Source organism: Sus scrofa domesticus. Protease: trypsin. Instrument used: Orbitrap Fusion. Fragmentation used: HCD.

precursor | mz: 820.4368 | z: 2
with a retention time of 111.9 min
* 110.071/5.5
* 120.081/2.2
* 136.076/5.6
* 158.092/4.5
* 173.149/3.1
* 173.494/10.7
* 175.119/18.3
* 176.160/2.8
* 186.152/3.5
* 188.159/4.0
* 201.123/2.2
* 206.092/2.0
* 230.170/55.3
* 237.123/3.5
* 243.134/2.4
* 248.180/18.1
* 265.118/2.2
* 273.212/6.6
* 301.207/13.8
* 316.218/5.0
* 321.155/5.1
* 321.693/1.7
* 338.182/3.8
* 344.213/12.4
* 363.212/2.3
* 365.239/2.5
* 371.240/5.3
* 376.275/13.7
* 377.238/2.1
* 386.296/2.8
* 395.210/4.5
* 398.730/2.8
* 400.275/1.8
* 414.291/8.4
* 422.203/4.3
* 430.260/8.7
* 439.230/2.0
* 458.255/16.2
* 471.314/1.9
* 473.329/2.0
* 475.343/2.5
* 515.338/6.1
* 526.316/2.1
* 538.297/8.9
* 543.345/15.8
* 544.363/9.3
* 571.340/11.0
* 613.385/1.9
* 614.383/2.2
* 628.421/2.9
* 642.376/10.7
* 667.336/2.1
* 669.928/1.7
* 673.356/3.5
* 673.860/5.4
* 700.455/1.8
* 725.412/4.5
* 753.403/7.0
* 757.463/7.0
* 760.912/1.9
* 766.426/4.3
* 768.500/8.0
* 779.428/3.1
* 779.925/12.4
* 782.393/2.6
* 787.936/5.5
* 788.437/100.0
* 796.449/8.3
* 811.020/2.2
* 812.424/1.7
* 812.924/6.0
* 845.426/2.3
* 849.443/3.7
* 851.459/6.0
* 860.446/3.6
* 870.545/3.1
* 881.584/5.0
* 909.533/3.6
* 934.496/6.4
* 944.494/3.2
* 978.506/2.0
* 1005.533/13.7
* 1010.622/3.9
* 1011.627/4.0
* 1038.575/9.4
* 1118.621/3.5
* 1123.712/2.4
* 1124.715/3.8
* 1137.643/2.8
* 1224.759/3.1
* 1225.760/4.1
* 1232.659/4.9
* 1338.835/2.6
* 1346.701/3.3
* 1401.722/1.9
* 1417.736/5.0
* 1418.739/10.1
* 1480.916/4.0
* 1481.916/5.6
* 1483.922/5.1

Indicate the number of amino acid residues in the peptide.
Residue count: 12.

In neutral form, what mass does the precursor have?
First m/z − 1.00728, then × 2: 1638.859 Da.

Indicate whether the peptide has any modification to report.
Yes, specifically a TMT 6/10/11-plex tag on the N-terminus and oxidation on M5.

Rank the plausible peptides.
[TMT6plex]-NNIAM[Oxidation]ALEVTYR, probability 99%

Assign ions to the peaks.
{"y1": 175.12, "y2": 338.18, "y3": 439.23, "y4": 538.30, "y5": 667.34, "y7": 851.46, "b1": 344.21, "b2": 458.26, "b3": 571.34, "b4": 642.38, "b6": 860.45, "y1-NH3": 158.09, "y2-NH3": 321.16, "y3-NH3": 422.20, "y8-CH4SO": 934.50, "y9-CH4SO": 1005.53, "y10-CH4SO": 1118.62, "y11-CH4SO": 1232.66, "b5-CH4SO": 725.41, "b6-CH4SO": 796.45, "b7-CH4SO": 909.53, "b8-CH4SO": 1038.58, "b9-CH4SO": 1137.64, "a1": 316.22, "a2": 430.26, "a3": 543.35, "a4": 614.38, "prec-CH4SO++": 788.44, "immonium Y": 136.08, "tag ion": 230.17}

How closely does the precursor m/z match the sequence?
Error -0.7 ppm vs. calculated m/z 820.4374.